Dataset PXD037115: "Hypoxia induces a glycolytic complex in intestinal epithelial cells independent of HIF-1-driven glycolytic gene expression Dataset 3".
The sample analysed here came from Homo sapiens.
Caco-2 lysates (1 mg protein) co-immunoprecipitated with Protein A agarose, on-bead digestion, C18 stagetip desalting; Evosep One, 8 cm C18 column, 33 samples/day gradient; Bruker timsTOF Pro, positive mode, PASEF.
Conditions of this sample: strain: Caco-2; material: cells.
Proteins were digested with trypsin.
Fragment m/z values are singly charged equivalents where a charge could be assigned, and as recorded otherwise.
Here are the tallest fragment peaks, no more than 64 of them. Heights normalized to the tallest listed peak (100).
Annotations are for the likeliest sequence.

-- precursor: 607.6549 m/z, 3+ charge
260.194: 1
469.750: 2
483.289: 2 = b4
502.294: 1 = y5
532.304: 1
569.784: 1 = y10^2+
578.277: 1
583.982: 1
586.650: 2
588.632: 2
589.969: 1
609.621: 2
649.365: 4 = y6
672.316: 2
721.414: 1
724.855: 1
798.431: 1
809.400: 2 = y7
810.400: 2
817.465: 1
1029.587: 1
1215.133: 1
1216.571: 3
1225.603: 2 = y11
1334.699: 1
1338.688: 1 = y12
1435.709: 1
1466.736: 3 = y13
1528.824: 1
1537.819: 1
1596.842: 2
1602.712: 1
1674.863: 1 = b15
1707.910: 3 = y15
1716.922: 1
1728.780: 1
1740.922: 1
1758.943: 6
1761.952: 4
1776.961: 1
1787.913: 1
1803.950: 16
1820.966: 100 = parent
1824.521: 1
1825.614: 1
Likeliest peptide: (ac)-ALKQISSNKC(cam)FGGLQK (fairly confident)
Intensity explained: 63%
Backbone bonds with an ion: 9 of 15
Protein's organism: Homo sapiens
Measured neutral mass: 1819.943 Da
Stretches of unproven order: L2-K3, S7-K9, G12-Q15